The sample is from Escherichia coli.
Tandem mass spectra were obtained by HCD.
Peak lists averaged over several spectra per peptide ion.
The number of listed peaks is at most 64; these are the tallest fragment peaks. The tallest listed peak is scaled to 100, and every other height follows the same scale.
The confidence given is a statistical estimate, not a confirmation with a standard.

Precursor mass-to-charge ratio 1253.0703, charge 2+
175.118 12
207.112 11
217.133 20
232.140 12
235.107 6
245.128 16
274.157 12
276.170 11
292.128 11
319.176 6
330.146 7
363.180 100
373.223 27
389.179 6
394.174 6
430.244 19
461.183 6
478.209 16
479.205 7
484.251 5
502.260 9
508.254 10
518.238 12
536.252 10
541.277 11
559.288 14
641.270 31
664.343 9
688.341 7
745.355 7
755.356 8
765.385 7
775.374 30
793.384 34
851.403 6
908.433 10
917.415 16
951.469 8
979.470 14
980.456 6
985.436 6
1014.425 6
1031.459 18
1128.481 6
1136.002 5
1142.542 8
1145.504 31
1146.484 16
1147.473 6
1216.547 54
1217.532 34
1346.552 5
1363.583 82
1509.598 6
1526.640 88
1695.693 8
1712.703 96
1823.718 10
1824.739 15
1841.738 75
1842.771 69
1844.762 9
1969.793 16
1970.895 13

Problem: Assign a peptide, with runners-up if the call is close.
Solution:
* SFGPFKEWYFANNYIYDMGR [firm, 99%]

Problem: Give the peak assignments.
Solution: 363.18 -> y3, 1526.64 -> y12, 1363.58 -> y11, 1216.55 -> y10, 793.38 -> b7, 1217.53 -> y10 M+1, 1145.50 -> y9, 641.27 -> y5, 775.37 -> b7-H2O, 373.22 -> internal PFK, 217.13 -> internal PF-CO, 430.24 -> internal GPFK, 1031.46 -> y8, 478.21 -> y4, 917.42 -> y7, 245.13 -> internal PF, 1824.74 -> y14-NH3, 979.47 -> b8, 518.24 -> b5-H2O, 175.12 -> y1, 232.14 -> y2, 276.17 -> internal FK, 207.11 -> a2, 292.13 -> b3, 508.25 -> a5, 536.25 -> b5, 664.34 -> b6, 502.26 -> internal PFKE, 1142.54 -> b9, 951.47 -> a8, 1695.69 -> y13-NH3, 688.34 -> internal PFKEW, 479.21 -> y4 M+1, 765.39 -> a7, 1128.48 -> y9-NH3, 851.40 -> internal PFKEWY, 985.44 -> y15²⁺, 461.18 -> y4-NH3, 1014.43 -> y8-NH3, 389.18 -> b4, 235.11 -> b2, 1136.00 -> y18²⁺, 1346.55 -> y11-NH3